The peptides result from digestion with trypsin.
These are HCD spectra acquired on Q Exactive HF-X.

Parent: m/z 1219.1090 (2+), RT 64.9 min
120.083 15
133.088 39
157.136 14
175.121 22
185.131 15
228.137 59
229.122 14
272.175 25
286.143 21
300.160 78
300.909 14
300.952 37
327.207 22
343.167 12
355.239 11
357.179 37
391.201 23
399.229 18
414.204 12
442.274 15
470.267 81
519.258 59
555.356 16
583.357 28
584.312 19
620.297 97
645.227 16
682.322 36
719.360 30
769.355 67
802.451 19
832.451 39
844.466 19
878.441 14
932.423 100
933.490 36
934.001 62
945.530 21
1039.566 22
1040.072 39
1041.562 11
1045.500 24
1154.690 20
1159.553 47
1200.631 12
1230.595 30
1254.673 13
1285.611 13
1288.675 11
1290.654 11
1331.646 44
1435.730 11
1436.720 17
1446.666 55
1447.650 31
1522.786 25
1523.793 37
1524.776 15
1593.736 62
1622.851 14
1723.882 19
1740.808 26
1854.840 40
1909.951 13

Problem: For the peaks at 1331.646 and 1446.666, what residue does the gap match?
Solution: The difference is 115.020, which corresponds to aspartate (D), residue mass 115.027.

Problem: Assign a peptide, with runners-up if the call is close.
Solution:
- ALDLGINFFDTANIYSYGASER - 0.99

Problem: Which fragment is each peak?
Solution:
ion	m/z
y8	932.423
b5	470.267
b3	300.160
y7	769.355
y14	1593.736
y5	519.258
internal IN	228.137
y13	1446.666
y10	1159.553
y12	1331.646
y16	1854.840
y6	682.322
y11	1230.595
b6	583.357
y15	1740.808
y9	1045.500
y3	391.201
y1	175.121
internal DLG	286.143
b8	844.466
internal LDLG	399.229
a6	555.356
imm(F)	120.083
a5	442.274
b2	185.131
a2	157.136
internal LD	229.122

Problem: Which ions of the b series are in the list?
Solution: b2, b3, b5, b6 and b8.

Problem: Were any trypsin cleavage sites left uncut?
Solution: The peptide contains none.